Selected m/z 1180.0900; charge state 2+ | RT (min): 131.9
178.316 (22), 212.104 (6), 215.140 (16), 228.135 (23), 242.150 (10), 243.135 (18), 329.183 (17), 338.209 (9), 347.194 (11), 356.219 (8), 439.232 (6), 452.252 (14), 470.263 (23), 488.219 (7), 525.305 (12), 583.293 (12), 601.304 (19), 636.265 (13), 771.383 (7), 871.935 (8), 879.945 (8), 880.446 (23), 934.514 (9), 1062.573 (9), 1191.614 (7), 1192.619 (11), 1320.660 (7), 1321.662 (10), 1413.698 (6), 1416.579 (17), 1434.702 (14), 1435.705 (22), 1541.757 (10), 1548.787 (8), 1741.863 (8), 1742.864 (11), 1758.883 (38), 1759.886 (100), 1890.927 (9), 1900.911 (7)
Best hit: EILNMPNLNEEQRNGFIQSL - confident
Chemical formula: C101H163N29O34S
Calculated monoisotopic mass: 2358.1638 Da
Error: +0.7 ppm
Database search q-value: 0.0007
Organism: Staphylococcus aureus
Neutral mass: 2358.165 Da
Order taken from the database: E1-I2, P6-L8, R13-I17, Q18-L20
Marked peaks: y15 (1758.883) | b4 (470.263) | int. LN (228.135) | y12+i (1435.705) | b5 (601.304) | b2 (243.135) | y3-H2O (329.183) | a2 (215.140) | b4-H2O (452.252) | y12 (1434.702) | b5-H2O (583.293) | y3 (347.194) | y15-NH3+i (1742.864) | int. IQ (242.150) | y11+i (1321.662) | y8 (934.514) | y9 (1062.573) | b3-H2O (338.209) | y15²⁺ (879.945) | b3 (356.219) | y15-NH3 (1741.863) | y10 (1191.614) | y11 (1320.660) | int. PN (212.104) | int. PNLN (439.232)

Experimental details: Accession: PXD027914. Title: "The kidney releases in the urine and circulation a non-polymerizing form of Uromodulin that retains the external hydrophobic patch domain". The biological material was derived from Homo sapiens. Experimental condition: method: Orbitrap Fusion Lumos, chymotrypsin digest, EThcD. The sample was digested using chymotrypsin. Fragmentation = HCD.